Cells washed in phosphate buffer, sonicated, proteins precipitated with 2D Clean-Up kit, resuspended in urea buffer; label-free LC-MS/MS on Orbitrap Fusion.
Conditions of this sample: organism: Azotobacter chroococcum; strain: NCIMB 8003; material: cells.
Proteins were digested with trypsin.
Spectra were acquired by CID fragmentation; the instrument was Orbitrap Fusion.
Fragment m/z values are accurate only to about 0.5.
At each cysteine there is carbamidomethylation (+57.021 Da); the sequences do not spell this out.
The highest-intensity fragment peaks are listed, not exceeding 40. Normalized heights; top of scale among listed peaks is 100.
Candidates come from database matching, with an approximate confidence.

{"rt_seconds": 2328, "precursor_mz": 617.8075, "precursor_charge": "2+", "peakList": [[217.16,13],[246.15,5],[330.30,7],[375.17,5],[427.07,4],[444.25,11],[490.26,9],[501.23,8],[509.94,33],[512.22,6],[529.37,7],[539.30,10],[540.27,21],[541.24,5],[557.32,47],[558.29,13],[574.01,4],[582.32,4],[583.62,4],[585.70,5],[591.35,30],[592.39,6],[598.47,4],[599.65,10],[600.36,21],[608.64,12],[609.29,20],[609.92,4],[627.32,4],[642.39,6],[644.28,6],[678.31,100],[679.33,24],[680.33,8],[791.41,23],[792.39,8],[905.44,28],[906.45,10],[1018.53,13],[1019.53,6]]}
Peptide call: SELNLSTDEAR
ID confidence: high
Error: +13.5 ppm
Share of listed intensity explained: 82%
Bond coverage: 8 of 10
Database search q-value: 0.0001
Precursor neutral mass: 1233.600 Da
Order not fixed by the main ion series: S1-E2, A10-R11
Matched peaks:
217.16	b2
246.15	y2
330.30	b3
375.17	y3
427.07	b4-17
444.25	b4
490.26	y4
509.94	y9^2+
529.37	a5
539.30	b5-18
540.27	b5-17
541.24	b5-17 isotope
557.32	b5
558.29	b5 isotope
591.35	y5
592.39	y5 isotope
608.64	precursor-18^2+
627.32	b6-17
644.28	b6
678.31	y6
679.33	y6 isotope
791.41	y7
792.39	y7 isotope
905.44	y8
906.45	y8 isotope
1018.53	y9
1019.53	y9 isotope